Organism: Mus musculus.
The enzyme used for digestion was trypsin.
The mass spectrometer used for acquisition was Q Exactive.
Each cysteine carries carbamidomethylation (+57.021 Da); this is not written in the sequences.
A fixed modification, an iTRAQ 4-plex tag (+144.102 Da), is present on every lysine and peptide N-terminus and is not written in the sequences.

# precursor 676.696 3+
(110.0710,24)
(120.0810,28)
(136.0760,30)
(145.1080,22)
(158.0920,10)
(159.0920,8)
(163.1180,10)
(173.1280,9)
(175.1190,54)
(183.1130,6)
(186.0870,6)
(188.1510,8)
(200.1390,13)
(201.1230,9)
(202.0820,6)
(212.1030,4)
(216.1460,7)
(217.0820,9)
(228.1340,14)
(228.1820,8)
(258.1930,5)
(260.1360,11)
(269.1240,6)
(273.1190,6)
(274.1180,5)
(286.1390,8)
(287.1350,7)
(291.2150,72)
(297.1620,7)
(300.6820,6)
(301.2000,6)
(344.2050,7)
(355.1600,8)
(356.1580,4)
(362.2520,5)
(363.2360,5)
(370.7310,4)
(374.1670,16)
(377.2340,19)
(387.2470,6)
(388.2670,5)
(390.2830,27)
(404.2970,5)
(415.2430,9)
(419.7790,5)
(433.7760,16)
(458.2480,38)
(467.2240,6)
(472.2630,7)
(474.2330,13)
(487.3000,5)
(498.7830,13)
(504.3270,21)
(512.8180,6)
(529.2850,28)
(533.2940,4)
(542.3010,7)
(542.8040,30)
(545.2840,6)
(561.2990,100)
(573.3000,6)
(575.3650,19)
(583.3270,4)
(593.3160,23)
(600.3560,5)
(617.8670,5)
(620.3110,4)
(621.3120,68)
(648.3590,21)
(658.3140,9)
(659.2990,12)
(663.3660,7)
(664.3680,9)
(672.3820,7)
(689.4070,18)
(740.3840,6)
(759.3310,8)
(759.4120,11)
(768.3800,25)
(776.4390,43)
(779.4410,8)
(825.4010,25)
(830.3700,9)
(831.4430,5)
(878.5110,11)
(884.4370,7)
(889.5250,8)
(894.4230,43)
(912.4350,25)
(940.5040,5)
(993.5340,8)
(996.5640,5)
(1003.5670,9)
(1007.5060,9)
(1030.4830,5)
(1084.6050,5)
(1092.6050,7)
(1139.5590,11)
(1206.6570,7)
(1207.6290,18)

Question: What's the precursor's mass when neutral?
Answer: Using (m/z − 1.00728) × 3, the mass is 2027.066 Da.

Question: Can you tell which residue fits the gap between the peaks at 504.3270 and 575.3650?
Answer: The match is alanine (A): gap 71.0380, residue mass 71.0371.

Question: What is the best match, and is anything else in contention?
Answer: AQNYFGSINISNANVK [confident, 99%]

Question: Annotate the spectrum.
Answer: 291.2150 is y1, 621.3120 is b4, 894.4230 is b7-H2O, 776.4390 is y6, 458.2480 is b3, 136.0760 is imm Y, 120.0810 is imm F, 390.2830 is y2, 768.3800 is b5, 825.4010 is b6, 912.4350 is b7, 593.3160 is a4, 145.1080 is tag ion, 504.3270 is y3, 575.3650 is y4, 689.4070 is y5, 228.1340 is IN internal, 200.1390 is IN-CO internal, 759.4120 is y6-NH3, 1139.5590 is b9, 158.0920 is NA-CO internal, 1007.5060 is b8-H2O, 173.1280 is SI-CO internal, 201.1230 is SI internal, 1003.5670 is y8, 889.5250 is y7, 188.1510 is a1, 884.4370 is a7, 344.2050 is b2, 672.3820 is y5-NH3, 216.1460 is b1, 183.1130 is SI-H2O internal, 202.0820 is SN internal, 273.1190 is SNA internal, 740.3840 is a5, 186.0870 is NA internal, 487.3000 is y3-NH3

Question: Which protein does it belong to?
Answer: Cystatin-8 (Cst8, P32766), residues 31 to 46.

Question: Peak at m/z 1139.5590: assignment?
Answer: You are looking at b9 at m/z 1139.5590, which corresponds to the first 9 residues (AQNYFGSIN), charge 1+.

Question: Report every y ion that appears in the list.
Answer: y1, y2, y3, y4, y5, y6, y7 and y8.